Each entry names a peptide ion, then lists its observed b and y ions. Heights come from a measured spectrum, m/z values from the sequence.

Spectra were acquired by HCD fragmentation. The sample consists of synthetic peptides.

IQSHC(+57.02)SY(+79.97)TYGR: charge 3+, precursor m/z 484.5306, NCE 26
(1123.403, 100) y8
(986.344, 1600) y7
(826.313, 800) y6
(739.281, 600) y5
(713.304, 200) b6
(669.750, 2500) y10^2+
(639.236, 200) b10^2+
(605.721, 10000) y9^2+
(562.205, 1899) y8^2+
(496.251, 1200) y4
(493.676, 700) y7^2+
(478.670, 200) b7^2+
(466.241, 100) b4
(413.660, 100) y6^2+
(395.204, 800) y3
(313.639, 100) b5^2+
(242.150, 1000) b2
(232.140, 600) y2
(175.119, 200) y1

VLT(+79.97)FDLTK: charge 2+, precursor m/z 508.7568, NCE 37
(623.340, 8101) y5
(476.271, 6099) y4
(459.223, 7002) y7^2+
(361.245, 7300) y3
(248.160, 10000) y2
(213.160, 4500) b2
(147.113, 7500) y1

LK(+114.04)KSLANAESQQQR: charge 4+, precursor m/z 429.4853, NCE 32
(940.557, 500) b8
(869.520, 700) b7
(755.477, 1801) b6
(684.440, 700) b5
(646.327, 2300) y5
(578.820, 600) b10^2+
(571.356, 400) b4
(559.295, 1801) y4
(535.304, 1500) b9^2+
(470.782, 2100) b8^2+
(435.264, 1200) b7^2+
(431.236, 10000) y3
(356.229, 1200) b2
(303.178, 5000) y2
(216.122, 300) y3^2+
(175.119, 3601) y1